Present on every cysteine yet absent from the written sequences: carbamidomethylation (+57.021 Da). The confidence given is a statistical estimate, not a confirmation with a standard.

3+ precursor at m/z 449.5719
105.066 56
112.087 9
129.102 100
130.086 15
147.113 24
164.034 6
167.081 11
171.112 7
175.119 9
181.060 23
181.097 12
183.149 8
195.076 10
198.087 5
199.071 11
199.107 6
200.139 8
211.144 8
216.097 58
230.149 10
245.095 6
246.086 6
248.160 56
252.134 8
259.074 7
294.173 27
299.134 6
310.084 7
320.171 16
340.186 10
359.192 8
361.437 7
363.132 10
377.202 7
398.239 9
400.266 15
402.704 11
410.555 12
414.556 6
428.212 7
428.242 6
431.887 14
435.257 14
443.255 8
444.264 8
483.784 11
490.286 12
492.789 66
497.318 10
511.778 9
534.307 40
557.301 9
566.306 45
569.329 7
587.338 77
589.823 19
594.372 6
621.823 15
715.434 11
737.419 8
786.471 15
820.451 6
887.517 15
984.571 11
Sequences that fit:
#1 SQM[+15.9949]PTAKPLETK 99%
Mods: oxidation on M3
Formula: C57H99N15O20S
Bonds covered: 10 of 11
Protein: Transcription initiation factor TFIID subunit 3 (TAF3, Q5VWG9)
Location: 255-266
Observed mass: 1345.694 Da
Peak labels:
105.066 56 unassigned
112.087 9 unassigned
129.102 100 y1-H2O
130.086 15 y1-NH3
147.113 24 y1
164.034 6 unassigned
167.081 11 unassigned
171.112 7 int. PT-CO
175.119 9 unassigned
181.060 23 unassigned
181.097 12 int. PT-H2O
183.149 8 int. PL-CO
195.076 10 unassigned
198.087 5 b2-H2O
199.071 11 b2-NH3
199.107 6 int. PT
200.139 8 int. AK
211.144 8 int. PL
216.097 58 b2
230.149 10 y2-H2O
245.095 6 int. M[+15.9949]P
246.086 6 unassigned
248.160 56 y2
252.134 8 unassigned
259.074 7 unassigned
294.173 27 y5^2+
299.134 6 b3-CH4SO
310.084 7 unassigned
320.171 16 unassigned
340.186 10 int. PLE
359.192 8 y3-H2O
361.437 7 unassigned
363.132 10 b3
377.202 7 y3
398.239 9 int. PTAK
400.266 15 unassigned
402.704 11 unassigned
410.555 12 unassigned
414.556 6 unassigned
428.212 7 unassigned
428.242 6 unassigned
431.887 14 unassigned
435.257 14 y8-H2O^2+
443.255 8 unassigned
444.264 8 y8^2+
483.784 11 y9-H2O^2+
490.286 12 y4
492.789 66 y9^2+
497.318 10 unassigned
511.778 9 unassigned
534.307 40 y10-CH4SO^2+
557.301 9 y10-H2O^2+
566.306 45 y10^2+
569.329 7 y5-H2O
587.338 77 y5
589.823 19 unassigned
594.372 6 unassigned
621.823 15 y11-NH3^2+
715.434 11 y6
737.419 8 unassigned
786.471 15 y7
820.451 6 unassigned
887.517 15 y8
984.571 11 y9

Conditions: organism=Homo sapiens. Experimental condition: strain: HEK293T; material: cells. Cleavage enzyme: trypsin. Peptide fragmentation: HCD.